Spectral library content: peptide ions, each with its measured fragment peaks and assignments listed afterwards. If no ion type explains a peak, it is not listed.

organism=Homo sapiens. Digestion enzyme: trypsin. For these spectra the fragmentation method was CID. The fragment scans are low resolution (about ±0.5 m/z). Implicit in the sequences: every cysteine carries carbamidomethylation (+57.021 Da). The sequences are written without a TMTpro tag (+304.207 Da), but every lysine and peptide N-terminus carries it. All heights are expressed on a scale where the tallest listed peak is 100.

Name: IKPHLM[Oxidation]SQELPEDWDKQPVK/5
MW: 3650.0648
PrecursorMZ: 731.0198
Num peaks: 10
425.85 15 b2++
451.27 31 y1+
647.49 100 y3+
648.40 38 y3+ isotope
662.25 36 y6++
715.26 35 b13+++
902.00 62 b10++
925.48 70 y10++
982.40 12 y11++
1002.39 54 b17+++
Match probability: 0.99

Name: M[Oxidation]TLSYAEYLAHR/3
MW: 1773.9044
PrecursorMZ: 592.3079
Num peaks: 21
312.13 34 y2+
377.17 24 b4++
383.16 100 y3+
430.67 29 y7++
494.74 32 b6++
496.27 71 y4+
497.18 28 y4+ isotope
511.75 28 y8++
553.24 67 b2+
586.36 54 parent-H2O+++
659.28 61 y5+
666.32 59 b3+
667.36 29 b3+ isotope
753.36 49 b4+
788.33 89 y6+
801.32 34 b11++
859.43 85 y7+
860.49 36 y7+ isotope
916.46 37 b5+
1022.43 31 y8+
1116.58 25 b7+
Match probability: 0.99

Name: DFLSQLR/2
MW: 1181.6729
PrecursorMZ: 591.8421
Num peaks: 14
420.24 68 b1+
421.13 6 b1+ isotope
486.32 6 y4-NH3+
567.30 18 b2+
582.82 45 parent-H2O++
680.40 24 b3+
763.42 100 y6+
764.37 19 y6+ isotope
767.41 14 b4+
877.46 12 b5-H2O+
895.49 21 b5+
896.39 7 b5+ isotope
1008.56 20 b6+
1009.52 5 b6+ isotope
Match probability: 0.95

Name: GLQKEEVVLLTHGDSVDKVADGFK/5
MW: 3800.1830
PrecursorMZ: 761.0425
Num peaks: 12
451.30 100 y1+
647.34 40 b6++
655.40 99 y3+
696.83 43 b7++
710.25 68 b14+++
746.36 45 b8++
770.34 25 y4+
841.43 32 y5+
923.97 75 y12++
940.46 29 y6+
992.01 23 y13++
1164.88 22 b5+
Match probability: 0.99